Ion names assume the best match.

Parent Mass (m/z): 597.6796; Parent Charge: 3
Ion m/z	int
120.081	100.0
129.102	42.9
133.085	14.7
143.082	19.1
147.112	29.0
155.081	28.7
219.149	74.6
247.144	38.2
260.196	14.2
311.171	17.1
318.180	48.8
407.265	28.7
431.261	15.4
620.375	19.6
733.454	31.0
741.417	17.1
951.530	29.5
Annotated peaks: y1 +K = 147.112, y2 +L = 260.196, y3 +F = 407.265, y5 +NV = 620.375, y6 +L = 733.454, y8 +SM = 951.530, b2 +FV = 247.144, b3 +A = 318.180, b4 +L = 431.261, y1-18 = 129.102, a2 = 219.149, internal PG = 155.081, internal PGVG = 311.171, imm(F) = 120.081
Rank 1: FVALPGVGVSMLNVFLK (prob. 99%)
Modified residues: none | Molecular formula: C86H139N19O20S | Precursor error: +0.3 ppm | Matched intensity: 91% | Cleavages seen: 9 of 16 | Protein match: Cytochrome c oxidase subunit 6A1, mitochondrial (Cox6a1, P43024) | Location: 46-62 | Observed mass: 1790.017 Da | Residues the ladder does not order: F1-V2, P5-V9, S10-M11, N13-V14

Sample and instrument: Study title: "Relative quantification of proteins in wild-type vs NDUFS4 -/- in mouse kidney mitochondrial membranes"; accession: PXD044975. Derived from Mus musculus. The study examines how loss of complex I subunit NDUFS4, in a mouse model of Leigh syndrome, affects complex I structure, assembly and function. This dataset gives label-free relative quantification of proteins in kidney mitochondrial membranes from wild-type and ndufs4 knockout littermates, with repeated injections of one sample per genotype. The peptides come from proteins digested with trypsin. Fragmentation was carried out by HCD, with Q Exactive HF as the instrument.